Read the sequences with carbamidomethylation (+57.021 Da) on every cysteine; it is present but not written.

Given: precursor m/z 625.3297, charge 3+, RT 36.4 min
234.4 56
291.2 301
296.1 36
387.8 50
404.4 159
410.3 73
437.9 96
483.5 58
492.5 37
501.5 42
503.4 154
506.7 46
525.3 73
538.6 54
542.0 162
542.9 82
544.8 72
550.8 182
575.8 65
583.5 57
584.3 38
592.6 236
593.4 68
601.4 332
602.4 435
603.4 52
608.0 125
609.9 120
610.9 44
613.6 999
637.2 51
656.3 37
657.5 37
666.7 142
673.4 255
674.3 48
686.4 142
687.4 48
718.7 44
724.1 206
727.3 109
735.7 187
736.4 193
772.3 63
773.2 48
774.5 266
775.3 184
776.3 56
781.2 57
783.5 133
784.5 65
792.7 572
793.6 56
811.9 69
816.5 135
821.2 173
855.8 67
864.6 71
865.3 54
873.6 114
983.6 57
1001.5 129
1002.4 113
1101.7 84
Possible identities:
  ELANDLDTEVTAVVLGSK - near certain, 99%
Chemical formula: C80H136N20O31; Calculated mass: 1872.9680 Da; Bond coverage: 12 of 17; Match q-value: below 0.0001; From protein: Electron transfer flavoprotein subunit alpha (B2M23_01170, A0A0U3GD27); Location: 33-50; Measured neutral mass: 1872.967 Da
Peaks accounted for:
291.2	y3
404.4	y4
503.4	y5
602.4	y6
673.4	y7
774.5	y8
387.8	y8++
873.6	y9
609.9	y12++
666.7	y13++
724.1	y14++
816.5	y16++
656.3	b6
1001.5	b9
550.8	b10++
601.4	b11++
686.4	b13++
735.7	b14++
792.7	b15++
821.2	b16++
410.3	b4-H2O
525.3	b5-H2O
542.0	b10-H2O++
592.6	b11-H2O++
783.5	b15-H2O++
811.9	b16-H2O++
603.4	y6 isotope
674.3	y7 isotope

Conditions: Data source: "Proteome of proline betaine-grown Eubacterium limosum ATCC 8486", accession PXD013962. Sampled organism(s): Eubacterium limosum. Sample details: strain: ATCC 8486; material: cells; medium: defined medium with 50 mM proline betaine; treatment: growth substrate proline betaine. The proteins underwent trypsin digestion. The mass spectrometer used for acquisition was Orbitrap Fusion. Fragment masses are of low resolution, good to about 0.5 m/z.